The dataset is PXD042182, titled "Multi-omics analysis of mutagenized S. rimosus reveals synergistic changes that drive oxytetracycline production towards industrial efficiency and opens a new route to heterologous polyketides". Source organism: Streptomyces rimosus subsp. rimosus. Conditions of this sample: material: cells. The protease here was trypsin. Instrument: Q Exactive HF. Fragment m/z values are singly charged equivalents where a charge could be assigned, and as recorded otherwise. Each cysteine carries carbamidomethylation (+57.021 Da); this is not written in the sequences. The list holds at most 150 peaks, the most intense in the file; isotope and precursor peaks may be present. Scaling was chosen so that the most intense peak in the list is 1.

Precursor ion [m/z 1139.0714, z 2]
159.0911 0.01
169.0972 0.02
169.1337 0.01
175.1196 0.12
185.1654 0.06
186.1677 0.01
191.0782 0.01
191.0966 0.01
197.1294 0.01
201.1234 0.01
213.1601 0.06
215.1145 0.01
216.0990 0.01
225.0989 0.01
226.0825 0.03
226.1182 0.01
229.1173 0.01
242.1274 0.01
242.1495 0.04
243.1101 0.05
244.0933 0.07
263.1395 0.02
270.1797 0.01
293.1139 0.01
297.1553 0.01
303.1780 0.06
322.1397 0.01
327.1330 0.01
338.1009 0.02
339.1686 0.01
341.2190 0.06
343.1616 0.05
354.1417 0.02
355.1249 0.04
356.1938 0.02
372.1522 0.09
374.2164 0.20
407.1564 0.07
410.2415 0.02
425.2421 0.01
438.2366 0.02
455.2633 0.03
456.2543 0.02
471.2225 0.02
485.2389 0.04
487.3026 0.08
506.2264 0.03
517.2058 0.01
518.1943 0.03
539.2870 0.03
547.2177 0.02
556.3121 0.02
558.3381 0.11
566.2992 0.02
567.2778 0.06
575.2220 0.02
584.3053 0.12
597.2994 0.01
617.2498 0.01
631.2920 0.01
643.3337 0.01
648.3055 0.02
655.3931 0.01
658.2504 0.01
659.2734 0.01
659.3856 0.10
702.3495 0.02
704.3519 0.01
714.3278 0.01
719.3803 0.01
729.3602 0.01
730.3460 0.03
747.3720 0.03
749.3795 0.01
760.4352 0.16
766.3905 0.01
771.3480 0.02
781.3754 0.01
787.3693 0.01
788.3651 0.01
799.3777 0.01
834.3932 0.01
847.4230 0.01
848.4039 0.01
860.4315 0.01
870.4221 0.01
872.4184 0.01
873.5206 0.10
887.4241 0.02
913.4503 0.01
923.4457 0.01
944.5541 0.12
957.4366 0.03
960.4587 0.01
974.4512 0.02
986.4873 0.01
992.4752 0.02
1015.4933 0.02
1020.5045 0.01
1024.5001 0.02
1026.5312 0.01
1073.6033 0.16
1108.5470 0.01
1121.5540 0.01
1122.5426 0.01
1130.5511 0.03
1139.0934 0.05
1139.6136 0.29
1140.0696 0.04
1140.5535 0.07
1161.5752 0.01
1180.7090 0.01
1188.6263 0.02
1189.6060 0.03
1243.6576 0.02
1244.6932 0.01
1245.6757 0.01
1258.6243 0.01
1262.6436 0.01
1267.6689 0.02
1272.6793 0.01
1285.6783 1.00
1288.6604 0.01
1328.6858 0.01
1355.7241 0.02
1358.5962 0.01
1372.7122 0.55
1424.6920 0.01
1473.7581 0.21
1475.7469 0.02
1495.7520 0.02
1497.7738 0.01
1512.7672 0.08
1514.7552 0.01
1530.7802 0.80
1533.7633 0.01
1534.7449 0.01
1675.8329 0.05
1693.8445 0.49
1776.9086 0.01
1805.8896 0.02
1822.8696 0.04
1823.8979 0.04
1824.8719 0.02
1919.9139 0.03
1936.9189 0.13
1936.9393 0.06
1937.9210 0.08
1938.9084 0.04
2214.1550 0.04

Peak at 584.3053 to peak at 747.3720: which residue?
They sit 163.0667 apart, and that matches tyrosine (Y) (residue mass 163.0633).

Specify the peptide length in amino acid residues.
Its length is 21 residues.

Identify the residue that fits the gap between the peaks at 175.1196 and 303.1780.
Here the gap is 128.0584, a match for glutamine (Q) with its residue mass of 128.0586.

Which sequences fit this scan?
VLQNEYGTSPDEALTTAIAQR
ID confidence: 99%

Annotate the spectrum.
| m/z | ion |
|---|---|
| 175.1196 | y1 |
| 185.1654 | a2 |
| 186.1677 | a2+i |
| 213.1601 | b2 |
| 215.1145 | int. QN-CO |
| 216.0990 | int. NE-CO |
| 226.0825 | int. NE-H2O |
| 242.1495 | int. LQ |
| 243.1101 | int. QN |
| 244.0933 | int. NE |
| 293.1139 | int. EY |
| 303.1780 | y2 |
| 322.1397 | int. YGT |
| 341.2190 | b3 |
| 343.1616 | int. GTSP |
| 354.1417 | int. QNE-H2O |
| 356.1938 | int. LQN |
| 372.1522 | int. QNE |
| 374.2164 | y3 |
| 407.1564 | int. NEY |
| 438.2366 | b4-NH3 |
| 455.2633 | b4 |
| 485.2389 | int. LQNE |
| 487.3026 | y4 |
| 556.3121 | a5 |
| 558.3381 | y5 |
| 566.2992 | b5-H2O |
| 567.2778 | b5-NH3 |
| 584.3053 | b5 |
| 659.3856 | y6 |
| 729.3602 | b6-H2O |
| 730.3460 | b6-NH3 |
| 747.3720 | b6 |
| 760.4352 | y7 |
| 787.3693 | b7-NH3 |
| 847.4230 | y16(2+) |
| 873.5206 | y8 |
| 887.4241 | b8-H2O |
| 944.5541 | y9 |
| 960.4587 | y18-NH3(2+) |
| 992.4752 | b9 |
| 1073.6033 | y10 |
| 1188.6263 | y11 |
| 1267.6689 | y12-H2O |
| 1285.6783 | y12 |
| 1372.7122 | y13 |
| 1473.7581 | y14 |
| 1512.7672 | y15-H2O |
| 1530.7802 | y15 |
| 1675.8329 | y16-H2O |
| 1693.8445 | y16 |
| 1919.9139 | y18-NH3 |
| 1936.9189 | y18 |
| 1937.9210 | y18+i |
| 1938.9084 | y18+2i |

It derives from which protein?
Terpene synthase (SRIMR7_04990, A0ABY3YU02), residues 245 to 265.

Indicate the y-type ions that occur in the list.
y1, y2, y3, y4, y5, y6, y7, y8, y9, y10, y11, y12, y13, y14, y15, y16 and y18.

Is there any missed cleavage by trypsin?
The peptide contains none.